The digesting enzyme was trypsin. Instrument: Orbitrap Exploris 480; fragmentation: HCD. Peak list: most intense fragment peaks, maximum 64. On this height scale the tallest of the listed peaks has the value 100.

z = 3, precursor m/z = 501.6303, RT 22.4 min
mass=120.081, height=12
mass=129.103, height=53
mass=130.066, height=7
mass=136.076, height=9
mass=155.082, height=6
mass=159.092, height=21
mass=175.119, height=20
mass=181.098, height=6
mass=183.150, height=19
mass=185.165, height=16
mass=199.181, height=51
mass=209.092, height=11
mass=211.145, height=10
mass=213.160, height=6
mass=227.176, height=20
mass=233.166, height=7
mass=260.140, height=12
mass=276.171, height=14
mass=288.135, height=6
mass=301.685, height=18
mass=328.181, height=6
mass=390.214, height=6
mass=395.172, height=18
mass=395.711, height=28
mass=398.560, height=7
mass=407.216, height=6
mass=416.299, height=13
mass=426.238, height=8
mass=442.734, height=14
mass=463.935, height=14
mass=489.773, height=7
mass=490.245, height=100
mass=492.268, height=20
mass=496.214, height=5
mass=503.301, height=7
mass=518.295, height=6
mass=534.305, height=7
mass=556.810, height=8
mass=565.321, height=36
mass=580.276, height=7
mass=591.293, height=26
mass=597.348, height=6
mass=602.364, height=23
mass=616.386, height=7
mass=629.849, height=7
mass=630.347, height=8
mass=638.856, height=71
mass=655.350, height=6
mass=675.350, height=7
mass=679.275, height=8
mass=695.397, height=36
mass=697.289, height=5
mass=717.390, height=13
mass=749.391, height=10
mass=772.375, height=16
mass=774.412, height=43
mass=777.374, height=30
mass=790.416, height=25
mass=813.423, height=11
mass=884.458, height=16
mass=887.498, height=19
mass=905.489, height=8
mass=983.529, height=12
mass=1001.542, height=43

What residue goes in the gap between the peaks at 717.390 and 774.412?
The gap is 57.022, which matches glycine (G), residue mass 57.021.

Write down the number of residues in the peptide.
It has 13 residues.

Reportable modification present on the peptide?
No, nothing to report.

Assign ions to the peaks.
  175.119 y1 +R
  416.299 y3 +LK
  602.364 y5 +GE
  301.685 y5²⁺
  717.390 y6 +D
  774.412 y7 +G
  887.498 y8 +L
  1001.542 y9 +N
  565.321 y10²⁺ +K
  638.856 y11²⁺ +F
  426.238 y11³⁺
  695.397 y12²⁺ +L
  463.935 y12³⁺
  227.176 b2 +IL
  616.386 b5 +FKN
  983.529 y9-H2O
  492.268 y9-H2O²⁺
  556.810 y10-NH3²⁺
  629.849 y11-H2O²⁺
  630.347 y11-NH3²⁺
  199.181 a2
  276.171 int(FK)
  390.214 int(FKN)
  503.301 int(LFKN)
  120.081 Imm-F

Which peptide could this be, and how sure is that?
ILFKNLGDGELKR
Assignment confidence: 99%
Likely also present: EM(ox)EKYIPIVASAHETIR/4 at m/z 501.51, with y4 518.295, y5 655.350, b5 697.289, y7 813.423, y8 884.458